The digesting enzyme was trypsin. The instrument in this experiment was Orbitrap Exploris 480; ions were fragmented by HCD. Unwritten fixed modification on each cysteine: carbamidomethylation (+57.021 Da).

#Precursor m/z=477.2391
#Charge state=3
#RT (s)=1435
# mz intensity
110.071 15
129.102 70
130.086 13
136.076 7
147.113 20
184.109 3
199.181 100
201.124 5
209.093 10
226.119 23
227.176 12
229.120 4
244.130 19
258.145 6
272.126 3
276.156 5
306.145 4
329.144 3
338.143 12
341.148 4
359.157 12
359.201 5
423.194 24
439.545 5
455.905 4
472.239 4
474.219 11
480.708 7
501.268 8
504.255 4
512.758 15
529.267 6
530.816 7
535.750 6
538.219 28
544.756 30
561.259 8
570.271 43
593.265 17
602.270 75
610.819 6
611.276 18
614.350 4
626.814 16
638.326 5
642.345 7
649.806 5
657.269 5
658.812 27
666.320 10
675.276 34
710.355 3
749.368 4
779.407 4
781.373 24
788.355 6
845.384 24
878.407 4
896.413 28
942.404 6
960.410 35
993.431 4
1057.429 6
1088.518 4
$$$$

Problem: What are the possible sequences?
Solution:
1. LIDKDGIHDM(ox)EK [99%]

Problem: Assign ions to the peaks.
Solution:
110.071: imm(H)
129.102: y1-H2O
130.086: y1-NH3
147.113: y1
199.181: a2
201.124: ID-CO internal
227.176: b2
229.120: ID internal
244.130: DK internal
258.145: y2-H2O
276.156: y2
306.145: y5-CH4SO(2+)
338.143: y5(2+)
359.157: DKD internal
423.194: y3
439.545: y11(3+)
455.905: precursor-CH4SO(3+)
472.239: IDKD internal
474.219: y4-CH4SO
480.708: y8(2+)
512.758: y9-CH4SO(2+)
535.750: y9-H2O(2+)
538.219: y4
544.756: y9(2+)
570.271: y10-CH4SO(2+)
593.265: y10-H2O(2+)
602.270: y10(2+)
611.276: y5-CH4SO
614.350: a6
626.814: y11-CH4SO(2+)
642.345: b6
649.806: y11-H2O(2+)
657.269: y5-H2O
658.812: y11(2+)
675.276: y5
788.355: y6
845.384: y7
896.413: y8-CH4SO
942.404: y8-H2O
960.410: y8